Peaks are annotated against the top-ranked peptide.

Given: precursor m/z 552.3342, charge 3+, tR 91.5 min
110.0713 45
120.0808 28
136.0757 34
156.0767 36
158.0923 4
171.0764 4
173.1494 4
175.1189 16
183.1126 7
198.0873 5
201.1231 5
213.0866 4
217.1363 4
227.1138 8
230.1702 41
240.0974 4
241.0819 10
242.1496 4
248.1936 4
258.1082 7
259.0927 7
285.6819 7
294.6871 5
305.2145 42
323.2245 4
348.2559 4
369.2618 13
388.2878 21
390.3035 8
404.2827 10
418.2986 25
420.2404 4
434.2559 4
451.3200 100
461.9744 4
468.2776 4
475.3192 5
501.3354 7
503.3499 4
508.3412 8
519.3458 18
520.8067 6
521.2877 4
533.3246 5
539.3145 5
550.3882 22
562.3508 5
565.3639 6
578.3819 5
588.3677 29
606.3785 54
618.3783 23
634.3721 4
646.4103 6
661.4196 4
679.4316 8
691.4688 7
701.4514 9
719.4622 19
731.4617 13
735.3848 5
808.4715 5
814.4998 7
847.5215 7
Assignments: 305.2145 cleaved tag | 390.3035 a1+ | 418.2986 b1+ | 451.3200 y1+ | 501.3354 b2-H2O+ | 519.3458 b2+ | 550.3882 y2+ | 578.3819 a3+ | 588.3677 b3-H2O+ | 606.3785 b3+ | 661.4196 y3-H2O+ | 679.4316 y3+ | 691.4688 a4+ | 701.4514 b4-H2O+ | 719.4622 b4+ | 808.4715 y4+ | 847.5215 b5+
Best candidate: (tmtpro)-ITSLQEEVK(tmtpro)
Confidence: 0.99
Runners-up: none
Chemical formula: C61[13C]14H129N13[15N]4O23
Mass error: +0.6 ppm
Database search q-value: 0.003
Organism: Homo sapiens
Measured neutral mass: 1653.981 Da

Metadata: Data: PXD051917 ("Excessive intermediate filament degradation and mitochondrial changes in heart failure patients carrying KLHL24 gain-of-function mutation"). The sample under study is from Homo sapiens. enzyme=trypsin. Fragmentation by HCD; spectra measured on Orbitrap Exploris 480.